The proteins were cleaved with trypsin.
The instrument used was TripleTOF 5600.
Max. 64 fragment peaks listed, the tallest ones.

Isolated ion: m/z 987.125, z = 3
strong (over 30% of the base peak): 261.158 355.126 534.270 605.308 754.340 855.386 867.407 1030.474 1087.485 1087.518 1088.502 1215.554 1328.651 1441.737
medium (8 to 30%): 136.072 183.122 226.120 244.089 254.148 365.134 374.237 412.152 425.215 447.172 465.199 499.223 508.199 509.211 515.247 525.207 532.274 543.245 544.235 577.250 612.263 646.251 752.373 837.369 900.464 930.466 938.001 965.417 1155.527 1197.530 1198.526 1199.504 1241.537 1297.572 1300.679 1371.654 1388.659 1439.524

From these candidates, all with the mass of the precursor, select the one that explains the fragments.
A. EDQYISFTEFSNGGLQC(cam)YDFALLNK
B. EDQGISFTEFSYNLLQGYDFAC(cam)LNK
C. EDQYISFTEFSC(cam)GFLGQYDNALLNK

EDQGISFTEFSYNLLQGYDFAC(cam)LNK, labeled B.

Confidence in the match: 99%
Matched peaks: y9 at 1087.485 | y10 at 1215.554 | y11 at 1328.651 | y4 at 534.270 | y5 at 605.308 | b3-H2O at 355.126 | y8 at 1030.474 | y2 at 261.158 | y7 at 867.407 | y12 at 1441.737 | b4-H2O at 412.152 | b5 at 543.245 | b6-H2O at 612.263 | y10-NH3 at 1198.526 | b11 at 1241.537 | y3 at 374.237 | int SFTE at 465.199 | y6 at 752.373 | y10-H2O at 1197.530 | a5 at 515.247